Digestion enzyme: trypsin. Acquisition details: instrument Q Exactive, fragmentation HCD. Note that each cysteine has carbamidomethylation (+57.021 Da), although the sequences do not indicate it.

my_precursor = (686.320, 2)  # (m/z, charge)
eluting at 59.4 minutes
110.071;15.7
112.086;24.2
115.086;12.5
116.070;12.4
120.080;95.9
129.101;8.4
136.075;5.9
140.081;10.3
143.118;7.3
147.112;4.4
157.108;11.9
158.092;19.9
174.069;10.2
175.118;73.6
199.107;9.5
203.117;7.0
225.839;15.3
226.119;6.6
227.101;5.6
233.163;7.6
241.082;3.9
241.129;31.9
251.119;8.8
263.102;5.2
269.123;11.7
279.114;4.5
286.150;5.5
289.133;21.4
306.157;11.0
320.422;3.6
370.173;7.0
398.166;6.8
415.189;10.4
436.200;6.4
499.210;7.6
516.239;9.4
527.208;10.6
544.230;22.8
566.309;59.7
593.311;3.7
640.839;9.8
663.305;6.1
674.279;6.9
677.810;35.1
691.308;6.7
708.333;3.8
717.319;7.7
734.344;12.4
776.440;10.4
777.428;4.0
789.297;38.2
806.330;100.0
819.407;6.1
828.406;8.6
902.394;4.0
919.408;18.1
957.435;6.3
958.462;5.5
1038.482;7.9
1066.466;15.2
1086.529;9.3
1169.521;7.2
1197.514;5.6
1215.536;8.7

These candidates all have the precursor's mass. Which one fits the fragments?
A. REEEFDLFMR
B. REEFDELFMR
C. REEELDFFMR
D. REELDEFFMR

Selected: A, REEEFDLFMR. Match counts for b and y ions: 14 for A, 11 for B, 11 for C and 9 for D.

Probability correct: 99%
What each peak is:
112.09 → imm R-17
120.08 → imm F
157.11 → y1-18
158.09 → y1-17
175.12 → y1
251.12 → int(FM-28)
263.10 → int(FD)
269.12 → b2-17
279.11 → int(FM)
286.15 → b2
289.13 → y2-17
306.16 → y2
398.17 → b3-17
415.19 → b3
436.20 → y3-17
516.24 → a4
527.21 → b4-17
544.23 → b4
566.31 → y4
663.31 → a5
674.28 → b5-17
677.81 → parent-17^2
691.31 → b5
789.30 → b6-17
806.33 → b6
828.41 → y6
902.39 → b7-17
919.41 → b7
957.44 → y7
1038.48 → a8
1066.47 → b8
1169.52 → a9
1197.51 → b9
1215.54 → y9